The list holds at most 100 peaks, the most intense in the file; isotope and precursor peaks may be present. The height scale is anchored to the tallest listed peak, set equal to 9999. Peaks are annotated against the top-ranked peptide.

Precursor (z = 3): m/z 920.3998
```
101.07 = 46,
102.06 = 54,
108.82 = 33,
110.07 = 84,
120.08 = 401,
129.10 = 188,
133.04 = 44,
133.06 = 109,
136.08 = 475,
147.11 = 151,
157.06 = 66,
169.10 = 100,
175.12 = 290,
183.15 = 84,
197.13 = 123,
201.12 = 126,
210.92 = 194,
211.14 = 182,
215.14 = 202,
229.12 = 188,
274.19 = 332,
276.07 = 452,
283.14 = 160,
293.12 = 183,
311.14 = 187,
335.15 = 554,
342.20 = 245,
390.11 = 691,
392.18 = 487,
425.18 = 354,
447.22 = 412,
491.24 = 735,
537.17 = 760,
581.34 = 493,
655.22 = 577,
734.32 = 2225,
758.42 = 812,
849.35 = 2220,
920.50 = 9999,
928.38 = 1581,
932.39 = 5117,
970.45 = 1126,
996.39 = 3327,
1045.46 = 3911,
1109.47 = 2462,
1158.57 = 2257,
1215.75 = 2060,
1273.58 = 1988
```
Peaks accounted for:
y1 +R	175.12
y2 +C(cam)	335.15
y4 +GV	491.24
y6 +NE	734.32
y7 +D	849.35
y7++	425.18
y8 +M(ox)	996.39
y9 +I	1109.47
b2 +DC(cam)	276.07
b3 +N	390.11
b4 +F	537.17
y8-CH4SO	932.39
y11-CH4SO	1273.58
LDL internal	342.20
YVE internal	392.18
FALD internal	447.22
imm. E	102.06
imm. F	120.08
imm. C(cam)	133.04
imm. Y	136.08
Top candidate: DC(cam)NFYVEYFALDLIM(ox)DNEGVC(cam)R, very likely
Formula: C120H175N29O40S3
Precursor error: +2.3 ppm
Intensity explained: 48%
Cleavages seen: 10 of 21
Protein: Succinate dehydrogenase [ubiquinone] flavoprotein subunit, mitochondrial (PPAR00522_LOCUS1263, A0A7S0UQ10)
Location: 186-207
Order not fixed by the main ion series: D1-C2, Y5-L13, N17-E18, G19-V20

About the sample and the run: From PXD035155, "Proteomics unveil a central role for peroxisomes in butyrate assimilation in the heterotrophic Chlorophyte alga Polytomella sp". Biological source: Polytomella sp. SAG 198.80. Experimental condition: strain: SAG 198.80; material: cells; medium: HAP medium with acetate (1 gC/L); time: exponential growth phase. Digestion of the proteins employed trypsin. Run on Q Exactive HF.